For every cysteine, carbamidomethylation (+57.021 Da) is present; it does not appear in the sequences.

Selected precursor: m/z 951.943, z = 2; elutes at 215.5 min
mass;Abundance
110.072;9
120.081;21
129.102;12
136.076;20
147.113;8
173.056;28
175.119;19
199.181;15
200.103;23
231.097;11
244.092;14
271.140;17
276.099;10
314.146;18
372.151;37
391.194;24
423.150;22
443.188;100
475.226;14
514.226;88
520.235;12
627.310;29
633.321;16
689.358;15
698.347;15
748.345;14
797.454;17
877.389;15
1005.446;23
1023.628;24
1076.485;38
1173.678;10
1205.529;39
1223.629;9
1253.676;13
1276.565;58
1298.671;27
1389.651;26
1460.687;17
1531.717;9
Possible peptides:
#1 (+43.01)-EAQAALAEAQEDLESER: 0.99
PTMs: carbamylation on the N-terminus
Molecular formula: C76H123N23O34
Intensity explained: 71%
Bond coverage: 15 of 16
From protein: Myosin-14 (MYH14, Q7Z406)
Position in protein: 1132-1148
Protein's organism: Homo sapiens
Measured neutral mass: 1901.871 Da
Residues whose order the peaks leave open: S15-E16
Assignments:
173.06 b1
175.12 y1
200.10 internal AQ
244.09 b2
271.14 internal AQA
372.15 b3
391.19 y3
443.19 b4
514.23 b5
520.24 y4
627.31 b6
633.32 y5
698.35 b7
748.35 y6
877.39 y7
1005.45 y8
1076.49 y9
1205.53 y10
1276.57 y11
1389.65 y12
1460.69 y13
1531.72 y14

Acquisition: Species: Homo sapiens. Recorded for this sample: material: cell line; strain: SNU119. The sample was digested using trypsin. Which fragmentation method? HCD.